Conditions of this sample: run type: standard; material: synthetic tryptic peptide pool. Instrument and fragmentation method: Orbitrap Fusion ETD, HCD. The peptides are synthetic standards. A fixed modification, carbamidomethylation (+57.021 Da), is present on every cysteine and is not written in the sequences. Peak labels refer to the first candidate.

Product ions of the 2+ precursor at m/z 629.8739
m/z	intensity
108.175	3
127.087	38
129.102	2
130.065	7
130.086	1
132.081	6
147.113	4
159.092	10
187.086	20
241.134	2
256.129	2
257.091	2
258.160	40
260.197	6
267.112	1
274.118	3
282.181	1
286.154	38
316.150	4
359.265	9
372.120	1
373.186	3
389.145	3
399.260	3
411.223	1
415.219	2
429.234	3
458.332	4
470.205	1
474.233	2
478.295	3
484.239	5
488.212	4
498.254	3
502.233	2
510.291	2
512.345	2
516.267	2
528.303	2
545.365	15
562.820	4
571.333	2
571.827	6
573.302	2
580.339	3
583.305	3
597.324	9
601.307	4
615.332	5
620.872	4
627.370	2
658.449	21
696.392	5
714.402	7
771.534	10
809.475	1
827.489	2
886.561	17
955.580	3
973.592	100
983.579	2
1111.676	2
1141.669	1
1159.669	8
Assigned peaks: y1-H2O (129.102) | y1-NH3 (130.086) | y1 (147.113) | immonium W (159.092) | a2 (258.160) | y2 (260.197) | int(WS) (274.118) | b2 (286.154) | int(SDI) (316.150) | y3 (359.265) | b3 (373.186) | int(WSD) (389.145) | int(ISVV) (399.260) | int(SDII) (429.234) | y4 (458.332) | b4-H2O (470.205) | y9-H2O++ (478.295) | b4 (488.212) | int(WSDI) (502.233) | y5 (545.365) | y10-H2O++ (571.333) | y10-NH3++ (571.827) | y10++ (580.339) | parent-H2O++ (620.872) | y6 (658.449) | y7 (771.534) | y8 (886.561) | y9-H2O (955.580) | y9 (973.592) | y10-H2O (1141.669) | y10 (1159.669)
Peptide call: VWSDIISVVIK
Reliability: 99%
Lower-ranked matches: none close
Monoisotopic mass: 1257.7333 Da | Cleavages seen: 10 of 10 | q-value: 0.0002 | Neutral mass: 1257.733 Da | Order not fixed by the main ion series: none